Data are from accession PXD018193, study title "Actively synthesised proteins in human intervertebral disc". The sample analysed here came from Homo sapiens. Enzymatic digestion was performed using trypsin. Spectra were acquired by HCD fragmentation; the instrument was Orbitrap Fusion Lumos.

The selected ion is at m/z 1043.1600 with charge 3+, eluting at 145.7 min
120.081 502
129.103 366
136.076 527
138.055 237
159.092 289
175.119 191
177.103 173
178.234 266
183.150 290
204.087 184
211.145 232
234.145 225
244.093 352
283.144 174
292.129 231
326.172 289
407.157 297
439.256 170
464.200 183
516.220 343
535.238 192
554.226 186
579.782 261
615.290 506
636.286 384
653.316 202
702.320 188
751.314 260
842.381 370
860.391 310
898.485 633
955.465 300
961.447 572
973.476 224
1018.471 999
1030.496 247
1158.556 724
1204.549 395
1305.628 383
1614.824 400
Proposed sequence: [Carbamidomethyl]-FSSHVSGTLGQFYQDVLWGPLDTADDSK
Assignment confidence: toss-up
Alternative assignments: FSSH[Carbamidomethyl]VSGTLGQFYQDVLWGPLDTADDSK (long shot)
Observed mass: 3126.458 Da
Ions assigned under the best match: 120.08 F immonium; 129.10 y1-H2O+; 136.08 Y immonium; 159.09 W immonium; 177.10 a1+; 183.15 int(PL-CO); 211.15 int(PL); 234.15 y2+; 244.09 int(QD); 292.13 b2+; 326.17 int(PLD); 407.16 int(YQD); 464.20 y4+; 516.22 b4+; 535.24 y5+; 554.23 int(FYQD); 579.78 b11++; 615.29 b5+; 636.29 y6+; 653.32 b12++; 702.32 b6+; 751.31 y7+; 842.38 b8-H2O+; 860.39 b8+; 955.47 b9-H2O+; 961.45 y9+; 973.48 b9+; 1018.47 y10+; 1030.50 b10+; 1158.56 b11+; 1204.55 y11+; 1305.63 b12+